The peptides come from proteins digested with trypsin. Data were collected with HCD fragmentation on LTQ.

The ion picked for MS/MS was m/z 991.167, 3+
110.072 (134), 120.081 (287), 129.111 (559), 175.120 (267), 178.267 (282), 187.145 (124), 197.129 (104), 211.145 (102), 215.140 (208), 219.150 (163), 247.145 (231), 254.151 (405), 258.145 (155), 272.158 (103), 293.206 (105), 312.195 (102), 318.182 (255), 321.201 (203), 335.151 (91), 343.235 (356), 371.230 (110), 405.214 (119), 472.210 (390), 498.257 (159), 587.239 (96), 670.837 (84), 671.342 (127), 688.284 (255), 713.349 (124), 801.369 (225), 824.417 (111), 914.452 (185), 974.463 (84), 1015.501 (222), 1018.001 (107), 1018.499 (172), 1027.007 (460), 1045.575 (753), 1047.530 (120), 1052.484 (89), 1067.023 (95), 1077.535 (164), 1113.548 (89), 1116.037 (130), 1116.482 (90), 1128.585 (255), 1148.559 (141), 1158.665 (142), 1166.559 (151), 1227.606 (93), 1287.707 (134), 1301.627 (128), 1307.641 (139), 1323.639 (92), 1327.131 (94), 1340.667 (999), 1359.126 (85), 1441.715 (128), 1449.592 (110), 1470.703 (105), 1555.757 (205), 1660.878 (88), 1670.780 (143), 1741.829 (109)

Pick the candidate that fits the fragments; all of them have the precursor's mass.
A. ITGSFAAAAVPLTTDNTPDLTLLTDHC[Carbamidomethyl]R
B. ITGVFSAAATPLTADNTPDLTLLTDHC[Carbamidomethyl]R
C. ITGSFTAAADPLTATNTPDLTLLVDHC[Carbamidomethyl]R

ITGVFSAAATPLTADNTPDLTLLTDHC[Carbamidomethyl]R, candidate B.

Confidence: 99%
Peak annotations: 110.072: Imm-H; 120.081: Imm-F; 175.120: y1; 187.145: a2; 197.129: b2-H2O; 211.145: internal-PL; 215.140: b2; 219.150: internal-VF-CO; 247.145: internal-VF; 254.151: b3-H2O; 258.145: internal-TGV; 272.158: b3; 312.195: internal-TPL; 335.151: y2; 343.235: a4; 371.230: b4; 405.214: internal-TGVF; 472.210: y3; 498.257: internal-PLTAD; 587.239: y4; 670.837: y11^2; 671.342: y11^2 isotope; 688.284: y5; 801.369: y6; 914.452: y7; 1015.501: y8; 1018.001: y18-H2O^2; 1018.499: y18-NH3^2; 1027.007: y18^2; 1077.535: y19^2; 1128.585: y9; 1148.559: y21^2; 1227.606: y23^2; 1323.639: y11-NH3; 1340.667: y11; 1441.715: y12; 1555.757: y13; 1670.780: y14; 1741.829: y15